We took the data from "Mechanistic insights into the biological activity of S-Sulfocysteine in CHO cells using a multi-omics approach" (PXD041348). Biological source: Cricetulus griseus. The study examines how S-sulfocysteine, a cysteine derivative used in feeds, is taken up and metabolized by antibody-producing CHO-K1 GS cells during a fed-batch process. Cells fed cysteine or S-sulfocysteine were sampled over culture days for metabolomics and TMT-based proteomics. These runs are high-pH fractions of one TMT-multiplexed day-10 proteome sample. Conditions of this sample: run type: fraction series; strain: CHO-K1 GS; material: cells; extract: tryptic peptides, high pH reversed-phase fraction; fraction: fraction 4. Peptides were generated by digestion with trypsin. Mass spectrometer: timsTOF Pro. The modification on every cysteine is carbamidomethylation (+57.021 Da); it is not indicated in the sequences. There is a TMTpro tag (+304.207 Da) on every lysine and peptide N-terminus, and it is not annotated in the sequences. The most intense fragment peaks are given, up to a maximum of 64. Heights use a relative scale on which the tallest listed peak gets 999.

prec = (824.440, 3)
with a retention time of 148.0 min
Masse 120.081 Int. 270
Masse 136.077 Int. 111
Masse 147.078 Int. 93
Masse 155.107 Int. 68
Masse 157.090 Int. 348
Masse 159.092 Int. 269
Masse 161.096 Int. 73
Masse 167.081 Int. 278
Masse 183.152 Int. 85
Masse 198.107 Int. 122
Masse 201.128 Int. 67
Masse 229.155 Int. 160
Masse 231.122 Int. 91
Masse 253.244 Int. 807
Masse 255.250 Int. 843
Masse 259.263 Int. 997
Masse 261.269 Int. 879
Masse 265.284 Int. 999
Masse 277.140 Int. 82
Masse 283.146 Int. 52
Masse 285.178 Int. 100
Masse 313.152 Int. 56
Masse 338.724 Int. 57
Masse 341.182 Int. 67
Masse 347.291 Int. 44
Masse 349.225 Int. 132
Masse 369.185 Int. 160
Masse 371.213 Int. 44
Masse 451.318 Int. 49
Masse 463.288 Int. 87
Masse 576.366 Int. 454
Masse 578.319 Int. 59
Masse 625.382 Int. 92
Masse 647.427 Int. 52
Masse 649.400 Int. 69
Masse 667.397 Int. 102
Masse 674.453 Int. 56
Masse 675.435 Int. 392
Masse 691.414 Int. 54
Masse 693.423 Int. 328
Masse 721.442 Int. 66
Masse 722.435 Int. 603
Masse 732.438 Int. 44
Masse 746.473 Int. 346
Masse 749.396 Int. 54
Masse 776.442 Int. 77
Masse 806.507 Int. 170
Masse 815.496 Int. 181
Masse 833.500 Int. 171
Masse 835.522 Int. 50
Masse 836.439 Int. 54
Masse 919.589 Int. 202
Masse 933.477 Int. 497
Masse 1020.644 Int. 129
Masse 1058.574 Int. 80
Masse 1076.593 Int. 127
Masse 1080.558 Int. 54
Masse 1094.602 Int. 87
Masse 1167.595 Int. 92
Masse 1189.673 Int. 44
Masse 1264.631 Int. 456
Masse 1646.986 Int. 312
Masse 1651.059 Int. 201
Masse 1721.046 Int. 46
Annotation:
m/z 749.396: y6
m/z 836.439: y7 +S
m/z 933.477: y8 +P
m/z 1080.558: y9 +F
m/z 1167.595: y10 +S
m/z 1264.631: y11 +P
m/z 463.288: b2 +SA
m/z 576.366: b3 +L
m/z 675.435: b4 +V
m/z 746.473: b5 +A
m/z 833.500: b6 +S
m/z 1094.602: b9 +SSS
m/z 815.496: b6-H2O
m/z 1076.593: b9-H2O
m/z 1189.673: b10-H2O
m/z 120.081: F immonium
m/z 159.092: W immonium
Potential peptides:
  SALVASSSSLPSFPSTLSWSR [firm, 99%]
Molecular formula: C104[13C]7H176N26[15N]2O35
Precursor neutral mass: 2470.298 Da